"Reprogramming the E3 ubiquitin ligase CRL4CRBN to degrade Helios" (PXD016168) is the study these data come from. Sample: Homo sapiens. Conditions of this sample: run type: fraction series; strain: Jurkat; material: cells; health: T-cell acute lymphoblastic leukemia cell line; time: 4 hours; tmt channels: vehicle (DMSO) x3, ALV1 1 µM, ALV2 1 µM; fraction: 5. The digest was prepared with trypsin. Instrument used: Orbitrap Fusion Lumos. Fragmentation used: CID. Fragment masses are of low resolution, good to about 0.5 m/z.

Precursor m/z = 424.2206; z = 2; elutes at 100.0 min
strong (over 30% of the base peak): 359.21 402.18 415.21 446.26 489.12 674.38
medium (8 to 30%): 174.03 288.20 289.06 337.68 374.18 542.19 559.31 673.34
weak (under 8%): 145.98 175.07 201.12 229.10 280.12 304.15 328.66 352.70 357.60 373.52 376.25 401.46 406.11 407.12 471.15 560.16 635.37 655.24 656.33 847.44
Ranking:
1. (+42.01)-MDLSALR (99%)
Formula: C35H62N10O12S | Theoretical neutral mass: 846.4269 Da | Precursor error: -0.3 ppm | Intensity explained: 94%
Annotation:
175.07: y1 +R
288.20: y2 +L
359.21: y3 +A
446.26: y4 +S
559.31: y5 +L
674.38: y6 +D
337.68: y6 2+
174.03: b1 +(+42.01)-M
289.06: b2 +D
402.18: b3 +L
489.12: b4 +S
673.34: b6 +AL
656.33: y6-H2O
328.66: y6-H2O 2+
471.15: b4-H2O
542.19: b5-H2O
655.24: b6-H2O
145.98: a1
374.18: a3
415.21: parent-H2O 2+